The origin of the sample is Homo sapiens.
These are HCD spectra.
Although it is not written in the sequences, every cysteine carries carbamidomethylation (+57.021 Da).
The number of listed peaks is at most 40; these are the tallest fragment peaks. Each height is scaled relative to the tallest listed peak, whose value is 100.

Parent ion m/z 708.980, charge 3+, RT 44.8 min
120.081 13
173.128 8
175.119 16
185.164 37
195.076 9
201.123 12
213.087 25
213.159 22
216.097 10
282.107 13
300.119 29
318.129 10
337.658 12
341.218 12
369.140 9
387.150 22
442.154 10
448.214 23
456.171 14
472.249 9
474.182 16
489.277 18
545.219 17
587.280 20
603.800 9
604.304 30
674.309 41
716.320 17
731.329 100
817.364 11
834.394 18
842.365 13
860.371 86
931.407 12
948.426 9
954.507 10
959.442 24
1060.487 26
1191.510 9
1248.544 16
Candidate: (ac)-STSSSASGGLGMTVEGPEGSER
Conf.: 99%
Explained intensity: 62%
Bond coverage: 9 of 21
Protein: Early estrogen-induced gene 1 protein (EEIG1, Q5T9C2)
Residues: 262-283
Organism: Homo sapiens
Neutral mass: 2123.918 Da
Stretches of unproven order: S1-S3, S4-L10, G11-M12, P17-E18, G19-E21
Peak labels: internal TV-CO = 173.128, y1 = 175.119, internal TV = 201.123, b2-H2O = 213.087, y4-NH3++ = 216.097, b3-H2O = 300.119, b3 = 318.129, y6++ = 337.658, b4-H2O = 387.150, y4 = 448.214, b5-H2O = 474.182, b6-H2O = 545.219, y6 = 674.309, y7 = 731.329, y8-H2O = 842.365, y8 = 860.371, y9 = 959.442, y10 = 1060.487, y12 = 1248.544